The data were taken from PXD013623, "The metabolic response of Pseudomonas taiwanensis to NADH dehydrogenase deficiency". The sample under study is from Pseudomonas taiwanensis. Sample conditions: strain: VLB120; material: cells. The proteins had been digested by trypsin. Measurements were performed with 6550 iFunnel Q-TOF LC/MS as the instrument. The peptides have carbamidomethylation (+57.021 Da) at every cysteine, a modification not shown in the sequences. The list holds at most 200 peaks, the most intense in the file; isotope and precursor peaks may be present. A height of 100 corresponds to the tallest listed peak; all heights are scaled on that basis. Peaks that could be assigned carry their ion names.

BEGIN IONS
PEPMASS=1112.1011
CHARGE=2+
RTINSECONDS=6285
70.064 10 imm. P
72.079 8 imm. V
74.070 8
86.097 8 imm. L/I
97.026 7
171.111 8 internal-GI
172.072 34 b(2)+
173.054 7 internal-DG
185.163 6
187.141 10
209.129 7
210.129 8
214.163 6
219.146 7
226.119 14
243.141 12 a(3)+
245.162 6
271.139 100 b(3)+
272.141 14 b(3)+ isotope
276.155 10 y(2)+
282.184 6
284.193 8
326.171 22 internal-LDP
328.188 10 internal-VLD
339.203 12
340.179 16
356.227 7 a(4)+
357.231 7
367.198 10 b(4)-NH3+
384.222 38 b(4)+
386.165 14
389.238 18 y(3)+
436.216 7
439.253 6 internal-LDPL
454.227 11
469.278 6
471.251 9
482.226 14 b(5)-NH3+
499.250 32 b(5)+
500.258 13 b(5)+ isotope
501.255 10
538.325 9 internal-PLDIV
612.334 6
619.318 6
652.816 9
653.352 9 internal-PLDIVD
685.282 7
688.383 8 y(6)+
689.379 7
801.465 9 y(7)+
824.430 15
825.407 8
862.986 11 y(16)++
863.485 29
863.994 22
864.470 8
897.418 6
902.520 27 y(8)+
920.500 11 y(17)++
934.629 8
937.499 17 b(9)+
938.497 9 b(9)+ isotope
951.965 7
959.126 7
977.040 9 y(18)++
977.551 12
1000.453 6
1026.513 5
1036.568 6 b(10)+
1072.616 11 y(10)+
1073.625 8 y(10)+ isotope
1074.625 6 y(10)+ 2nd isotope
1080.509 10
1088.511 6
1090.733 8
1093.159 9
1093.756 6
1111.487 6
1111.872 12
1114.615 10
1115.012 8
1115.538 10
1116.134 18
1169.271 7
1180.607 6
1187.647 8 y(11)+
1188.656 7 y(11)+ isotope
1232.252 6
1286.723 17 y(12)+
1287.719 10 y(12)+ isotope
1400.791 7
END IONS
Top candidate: GNVLDPLDIVDGITLDALLEK
ID confidence: very strong, 99%
Mass error: -7.6 ppm
Explained intensity: 54%
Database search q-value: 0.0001
Organism: Pseudomonas taiwanensis
Residues the ladder does not order: G1-N2, P6-I9, G12-I13, D16-L18, E20-K21